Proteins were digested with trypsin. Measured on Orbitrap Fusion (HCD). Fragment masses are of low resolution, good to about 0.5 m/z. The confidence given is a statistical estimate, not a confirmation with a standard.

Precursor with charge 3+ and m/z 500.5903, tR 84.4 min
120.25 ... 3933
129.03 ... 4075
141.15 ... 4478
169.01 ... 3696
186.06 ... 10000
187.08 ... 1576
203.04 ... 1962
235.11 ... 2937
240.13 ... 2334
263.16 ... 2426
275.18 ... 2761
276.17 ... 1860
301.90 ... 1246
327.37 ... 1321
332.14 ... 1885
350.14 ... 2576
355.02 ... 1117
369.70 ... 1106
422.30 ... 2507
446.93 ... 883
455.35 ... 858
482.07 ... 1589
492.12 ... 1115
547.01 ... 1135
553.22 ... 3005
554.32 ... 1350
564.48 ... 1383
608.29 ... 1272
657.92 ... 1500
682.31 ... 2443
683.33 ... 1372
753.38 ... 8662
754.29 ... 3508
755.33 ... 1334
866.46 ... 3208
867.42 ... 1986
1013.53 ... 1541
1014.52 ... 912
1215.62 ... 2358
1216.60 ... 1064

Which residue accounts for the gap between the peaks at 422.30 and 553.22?
A gap of 130.92 fits methionine (M), residue mass 131.04.

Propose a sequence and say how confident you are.
ANVSDFLAEMFKK
Reliability: 99%

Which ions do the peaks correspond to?
y(2) (275.18), y(3) (422.30), y(4) (553.22), y(5) (682.31), y(6) (753.38), y(7) (866.46), y(8) (1013.53), y(10) (1215.62), y(10)(2+) (608.29), y(11)(2+) (657.92), b(2) (186.06), y(1)-H2O (129.03), b(2)-NH3 (169.01), immonium F (120.25), y(4)+i (554.32), y(5)+i (683.33), y(6)+i (754.29), y(7)+i (867.42), y(8)+i (1014.52), y(10)+i (1216.60)

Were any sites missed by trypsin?
1, located after K12.

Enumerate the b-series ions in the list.
b2.